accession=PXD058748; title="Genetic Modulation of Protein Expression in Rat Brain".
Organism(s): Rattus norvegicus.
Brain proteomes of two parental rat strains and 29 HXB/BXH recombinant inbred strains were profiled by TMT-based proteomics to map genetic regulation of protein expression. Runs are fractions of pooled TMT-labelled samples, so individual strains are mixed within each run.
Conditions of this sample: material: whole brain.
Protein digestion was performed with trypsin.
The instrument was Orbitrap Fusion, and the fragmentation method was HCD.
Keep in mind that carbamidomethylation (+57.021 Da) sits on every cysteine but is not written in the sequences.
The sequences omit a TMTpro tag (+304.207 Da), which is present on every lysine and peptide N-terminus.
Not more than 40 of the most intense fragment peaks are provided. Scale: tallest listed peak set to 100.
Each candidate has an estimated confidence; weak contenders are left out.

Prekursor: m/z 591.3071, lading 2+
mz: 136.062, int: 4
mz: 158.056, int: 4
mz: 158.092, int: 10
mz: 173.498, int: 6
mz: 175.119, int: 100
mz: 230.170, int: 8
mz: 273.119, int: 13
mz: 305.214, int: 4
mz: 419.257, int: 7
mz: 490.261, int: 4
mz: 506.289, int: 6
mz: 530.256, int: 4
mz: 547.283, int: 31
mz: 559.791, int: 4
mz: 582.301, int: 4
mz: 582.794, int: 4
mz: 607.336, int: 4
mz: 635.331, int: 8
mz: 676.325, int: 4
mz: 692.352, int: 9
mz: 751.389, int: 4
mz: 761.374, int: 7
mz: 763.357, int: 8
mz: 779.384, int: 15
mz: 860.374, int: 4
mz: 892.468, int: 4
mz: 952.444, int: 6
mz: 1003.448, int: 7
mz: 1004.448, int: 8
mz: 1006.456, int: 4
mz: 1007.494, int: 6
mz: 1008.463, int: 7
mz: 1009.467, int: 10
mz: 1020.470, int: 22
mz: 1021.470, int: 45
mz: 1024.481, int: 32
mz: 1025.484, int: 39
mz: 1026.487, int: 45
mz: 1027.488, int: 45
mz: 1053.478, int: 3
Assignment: NSEGSLDR
Confidence in the match: 99%
Formula: C41[13C]7H81N13[15N]2O19
Calculated mass: 1180.6009 Da
Intensity explained: 46%
Cleavages seen: 7 of 7
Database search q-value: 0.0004
Protein: Ubiquitin carboxyl-terminal hydrolase 11 (Usp11, Q5D006)
Position in protein: 195-202
Taxon: Rattus norvegicus
Stretches of unproven order: none
Assignments: y1 at 175.119, y4 at 490.261, y5 at 547.283, y6 at 676.325, y7 at 763.357, b1 at 419.257, b2 at 506.289, b3 at 635.331, b4 at 692.352, b5 at 779.384, b6 at 892.468, b7 at 1007.494, y1-NH3 at 158.092, y2-NH3 at 273.119, y5-NH3 at 530.256, b5-H2O at 761.374, a3 at 607.336, a5 at 751.389, p-H2O++ at 582.301, p-NH3++ at 582.794, whole tag at 305.214